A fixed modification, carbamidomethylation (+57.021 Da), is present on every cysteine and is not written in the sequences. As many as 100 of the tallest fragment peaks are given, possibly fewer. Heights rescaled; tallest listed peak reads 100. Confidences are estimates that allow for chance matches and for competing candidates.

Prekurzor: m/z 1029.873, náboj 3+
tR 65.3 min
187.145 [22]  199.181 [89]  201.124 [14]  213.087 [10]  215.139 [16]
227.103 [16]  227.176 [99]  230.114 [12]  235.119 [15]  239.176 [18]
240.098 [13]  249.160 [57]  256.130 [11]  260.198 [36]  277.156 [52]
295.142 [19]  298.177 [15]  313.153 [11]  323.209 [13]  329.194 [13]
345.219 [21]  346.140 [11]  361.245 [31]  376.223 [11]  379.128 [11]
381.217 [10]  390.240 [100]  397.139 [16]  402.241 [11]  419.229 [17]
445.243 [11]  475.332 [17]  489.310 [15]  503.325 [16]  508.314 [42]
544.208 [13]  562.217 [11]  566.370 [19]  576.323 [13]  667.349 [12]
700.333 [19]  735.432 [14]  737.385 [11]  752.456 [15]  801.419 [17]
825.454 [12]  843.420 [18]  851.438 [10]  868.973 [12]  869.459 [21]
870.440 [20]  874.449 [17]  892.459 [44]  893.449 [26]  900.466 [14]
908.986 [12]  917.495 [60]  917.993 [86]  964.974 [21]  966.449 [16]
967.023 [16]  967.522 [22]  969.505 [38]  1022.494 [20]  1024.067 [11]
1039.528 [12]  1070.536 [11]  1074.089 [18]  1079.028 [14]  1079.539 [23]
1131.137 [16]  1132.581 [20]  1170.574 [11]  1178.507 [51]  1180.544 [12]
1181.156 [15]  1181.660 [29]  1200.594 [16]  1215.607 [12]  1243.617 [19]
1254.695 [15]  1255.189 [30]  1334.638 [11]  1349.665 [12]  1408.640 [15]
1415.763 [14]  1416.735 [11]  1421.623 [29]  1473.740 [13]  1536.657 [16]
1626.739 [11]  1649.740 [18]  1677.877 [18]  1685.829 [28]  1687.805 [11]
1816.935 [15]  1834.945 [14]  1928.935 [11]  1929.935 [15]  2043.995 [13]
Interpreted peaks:
mz,ion
917.993,y17^2
1255.189,y23^2
1181.660,y22^2
967.522,y18^2
869.459,y16^2
1131.137,y21^2
1816.935,y17-18
752.456,y7
1415.763,y26^2
735.432,y7-17
1834.945,y17
240.098,b2-18
329.194,y3
230.114,a2
908.986,y17-18^2
562.217,b5-17
1024.067,y19^2
Peptide candidates: {"QESSFFTLTIVPHGYTEVAN[+0.9840]IPVARPGR": "70%"}
Neutral mass: 3086.597 Da

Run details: The sample was digested using trypsin. Acquisition: HCD on Q Exactive.